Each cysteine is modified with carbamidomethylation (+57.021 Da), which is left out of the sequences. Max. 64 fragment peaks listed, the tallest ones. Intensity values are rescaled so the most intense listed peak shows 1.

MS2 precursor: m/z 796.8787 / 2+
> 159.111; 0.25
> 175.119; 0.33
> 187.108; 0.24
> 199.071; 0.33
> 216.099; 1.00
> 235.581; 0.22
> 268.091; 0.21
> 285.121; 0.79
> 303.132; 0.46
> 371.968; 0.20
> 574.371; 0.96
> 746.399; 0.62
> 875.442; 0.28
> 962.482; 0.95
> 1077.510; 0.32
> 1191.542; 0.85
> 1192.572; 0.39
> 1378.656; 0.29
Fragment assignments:
175.12  y1 +R
574.37  y5
875.44  y8 +EGD
962.48  y9 +S
1077.51  y10 +D
1191.54  y11 +N
216.10  b2 +SQ
303.13  b3 +S
199.07  b2-NH3
285.12  b3-H2O
159.11  internal-SV-CO
187.11  internal-SV
Assignment: SQSVNDSEGDTGKLR (99%)
Chemical formula: C62H105N21O28 | Matched intensity: 78% | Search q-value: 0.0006 | Protein match: Voltage-gated inwardly rectifying potassium channel KCNH7 (Kcnh7, Q9ER47) | Location: 872-886 | Neutral mass: 1591.743 Da | Residues whose order the peaks leave open: S1-Q2, E8-D10, T11-L14

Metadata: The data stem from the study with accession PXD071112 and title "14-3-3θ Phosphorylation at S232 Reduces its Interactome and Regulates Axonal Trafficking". Source organism: Mus musculus. Recorded for this sample: material: cerebral cortex; genotype: 14-3-3θ S232A knock-in; sex: male; time: 3 months of age; extract: anti-14-3-3θ immunoprecipitation. The protease used was trypsin. Fragmentation by HCD; spectra measured on LTQ Orbitrap Velos.